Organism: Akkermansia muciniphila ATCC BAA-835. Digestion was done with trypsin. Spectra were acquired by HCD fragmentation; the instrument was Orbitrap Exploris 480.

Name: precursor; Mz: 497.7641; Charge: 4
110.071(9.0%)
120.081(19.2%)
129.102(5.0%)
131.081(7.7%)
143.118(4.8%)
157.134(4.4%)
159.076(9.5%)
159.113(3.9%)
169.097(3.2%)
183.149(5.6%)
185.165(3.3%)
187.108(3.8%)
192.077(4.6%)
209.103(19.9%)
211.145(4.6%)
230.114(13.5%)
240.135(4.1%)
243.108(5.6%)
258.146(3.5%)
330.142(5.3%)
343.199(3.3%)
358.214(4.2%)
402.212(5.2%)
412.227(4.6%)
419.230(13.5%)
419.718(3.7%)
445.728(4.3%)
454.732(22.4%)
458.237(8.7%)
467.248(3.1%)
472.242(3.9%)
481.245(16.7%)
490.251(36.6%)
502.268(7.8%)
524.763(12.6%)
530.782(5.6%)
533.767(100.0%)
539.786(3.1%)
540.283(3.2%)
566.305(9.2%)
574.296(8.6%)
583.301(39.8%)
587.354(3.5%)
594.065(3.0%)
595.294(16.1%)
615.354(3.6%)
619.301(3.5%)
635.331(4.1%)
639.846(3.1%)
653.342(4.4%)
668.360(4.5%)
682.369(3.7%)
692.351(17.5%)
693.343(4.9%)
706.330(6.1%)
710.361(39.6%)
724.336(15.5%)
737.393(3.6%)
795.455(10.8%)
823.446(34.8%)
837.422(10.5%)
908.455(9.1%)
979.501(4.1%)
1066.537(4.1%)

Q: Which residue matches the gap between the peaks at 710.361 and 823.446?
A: Delta = 113.085; match: leucine or isoleucine (L/I) (residue mass 113.084).

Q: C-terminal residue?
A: S (serine).

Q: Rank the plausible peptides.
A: AHPLFSGLVSAALEHKSHS
Estimated probability: 99%
Not ruled out: n/a

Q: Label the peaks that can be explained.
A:
* 110.071 = Imm-H
* 120.081 = Imm-F
* 131.081 = internal SA-CO
* 159.076 = internal SA
* 159.113 = internal VS-CO
* 169.097 = internal VS-H2O
* 183.149 = internal PL-CO
* 187.108 = internal VS
* 209.103 = b2+
* 211.145 = internal PL
* 230.114 = internal SAA
* 240.135 = internal SGL-H2O
* 243.108 = y2+
* 258.146 = internal SGL
* 330.142 = y3+
* 343.199 = internal SAAL
* 358.214 = internal PLF
* 412.227 = b8++
* 445.728 = y8-H2O++
* 454.732 = y8++
* 458.237 = y4+
* 481.245 = y9-H2O++
* 490.251 = y9++
* 502.268 = internal PLFSG
* 524.763 = y10-H2O++
* 533.767 = y10++
* 566.305 = b5+
* 574.296 = y11-H2O++
* 583.301 = y11++
* 595.294 = y5+
* 615.354 = internal PLFSGL
* 635.331 = b6-H2O+
* 639.846 = y12++
* 653.342 = b6+
* 668.360 = y13++
* 682.369 = a7+
* 692.351 = b7-H2O+
* 706.330 = y6-H2O+
* 710.361 = b7+
* 724.336 = y6+
* 795.455 = a8+
* 823.446 = b8+
* 837.422 = y7+
* 908.455 = y8+
* 979.501 = y9+
* 1066.537 = y10+

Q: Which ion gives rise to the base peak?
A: m/z 533.767 is due to y10++, that is, the last 10 residues (SAALEHKSHS), charge 2+.